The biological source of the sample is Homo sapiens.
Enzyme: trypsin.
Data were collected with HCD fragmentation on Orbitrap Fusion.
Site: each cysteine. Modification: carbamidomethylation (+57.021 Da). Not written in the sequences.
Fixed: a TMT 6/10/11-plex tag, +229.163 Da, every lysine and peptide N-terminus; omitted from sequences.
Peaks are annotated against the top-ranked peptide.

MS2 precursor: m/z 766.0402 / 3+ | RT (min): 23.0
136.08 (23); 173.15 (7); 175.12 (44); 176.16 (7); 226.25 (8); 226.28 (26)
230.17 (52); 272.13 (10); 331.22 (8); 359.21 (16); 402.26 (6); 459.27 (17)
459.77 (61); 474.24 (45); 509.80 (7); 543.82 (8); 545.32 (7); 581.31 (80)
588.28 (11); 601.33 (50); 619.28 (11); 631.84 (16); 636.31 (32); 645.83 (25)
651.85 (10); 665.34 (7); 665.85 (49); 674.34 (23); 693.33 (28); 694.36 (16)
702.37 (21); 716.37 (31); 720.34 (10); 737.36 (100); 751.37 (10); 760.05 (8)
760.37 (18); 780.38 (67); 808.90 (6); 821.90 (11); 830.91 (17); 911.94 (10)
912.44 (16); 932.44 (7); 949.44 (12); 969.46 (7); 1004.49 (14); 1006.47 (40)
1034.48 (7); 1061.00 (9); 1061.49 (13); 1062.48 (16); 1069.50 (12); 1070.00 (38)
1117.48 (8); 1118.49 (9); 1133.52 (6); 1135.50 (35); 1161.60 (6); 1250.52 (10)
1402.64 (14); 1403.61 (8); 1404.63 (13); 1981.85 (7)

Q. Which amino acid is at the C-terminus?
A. R, that is, arginine.

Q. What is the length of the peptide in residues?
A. It has 16 residues.

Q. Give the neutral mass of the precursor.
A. Using (m/z − 1.00728) × 3, the mass is 2295.099 Da.

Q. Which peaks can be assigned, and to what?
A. imm(Y) = 136.08, y1 = 175.12, whole tag = 230.17, y2-17 = 272.13, a1 = 331.22, b1 = 359.21, b2 = 474.24, b6^2+ = 581.31, b3 = 588.28, y5-17 = 619.28, y5 = 636.31, b7^2+ = 645.83, b8-18^2+ = 665.34, b8^2+ = 674.34, y6-17 = 720.34, y6 = 737.36, parent-17^3+ = 760.37, b10^2+ = 780.38, b11-18^2+ = 821.90, b11^2+ = 830.91, y14^2+ = 911.94, y14^2+ isotope = 912.44, y8 = 949.44, y15^2+ = 969.46, y9 = 1006.47, b15^2+ = 1061.49, y10-18 = 1117.48, y10-17 = 1118.49, y10 = 1135.50, b6 = 1161.60, y11 = 1250.52

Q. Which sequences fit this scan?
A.
- EDNKTDEGPDTPSYNR 99%

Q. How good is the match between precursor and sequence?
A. Taking 766.0413 as the calculated m/z, the error equals -1.4 ppm.

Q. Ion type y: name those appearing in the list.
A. y1, y5, y6, y8, y9, y10, y11, y14 and y15.

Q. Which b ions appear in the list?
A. b1, b2, b3, b6, b7, b8, b10, b11 and b15.